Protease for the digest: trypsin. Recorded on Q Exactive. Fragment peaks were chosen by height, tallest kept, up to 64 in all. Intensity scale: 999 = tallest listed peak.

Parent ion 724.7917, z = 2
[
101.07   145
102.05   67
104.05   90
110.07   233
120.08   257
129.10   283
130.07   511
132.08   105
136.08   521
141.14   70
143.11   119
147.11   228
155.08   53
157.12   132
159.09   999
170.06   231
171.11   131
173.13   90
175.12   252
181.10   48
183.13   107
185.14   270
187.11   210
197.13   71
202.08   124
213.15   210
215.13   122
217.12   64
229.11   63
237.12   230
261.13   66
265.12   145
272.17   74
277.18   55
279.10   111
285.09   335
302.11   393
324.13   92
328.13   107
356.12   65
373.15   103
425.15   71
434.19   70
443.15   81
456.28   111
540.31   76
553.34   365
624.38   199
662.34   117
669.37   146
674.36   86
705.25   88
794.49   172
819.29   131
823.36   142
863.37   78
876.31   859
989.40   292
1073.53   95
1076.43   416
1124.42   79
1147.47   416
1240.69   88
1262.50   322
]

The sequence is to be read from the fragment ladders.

Precursor neutral mass is 1447.569 Da (m/z 724.7917, charge state 2+).

The y-ion series, read from the C-terminus, with a start of 19.018 (water plus a proton):
y1 175.12: +156.10 = R
y? 705.25: +530.13 = a gap, left open
y? 819.29: +114.04 = N
y? 876.31: +57.02 = G
y? 989.40: +113.09 = L/I
y? 1076.43: +87.03 = S
y? 1147.47: +71.04 = A
y? 1262.50: +115.03 = D
Spacing between the final y ion and MH+: 186.08 = W

The b ions, taken from the N-terminus, build up from a proton (1.007):
b2 302.11: +301.10 = a gap consistent with D + W
b3 373.15: +71.04 = A

Combined: WDASLGN<gap 530.13>R. These steps give only the mass of each gap. L is written for L/I.

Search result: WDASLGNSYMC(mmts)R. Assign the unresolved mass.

SYMC(mmts) accounts for the 530.13 gap (calc. 530.133).
The whole peptide comes to 1447.568 Da, against 1447.569 measured.

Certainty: confident
Annotation: 159.09 -> Imm-W, 876.31 -> y7, 136.08 -> Imm-Y, 1076.43 -> y9, 1147.47 -> y10, 302.11 -> b2, 1262.50 -> y11, 989.40 -> y8, 175.12 -> y1, 819.29 -> y6, 171.11 -> internal LG, 202.08 -> internal NS, 373.15 -> b3, 104.05 -> Imm-M, 705.25 -> y5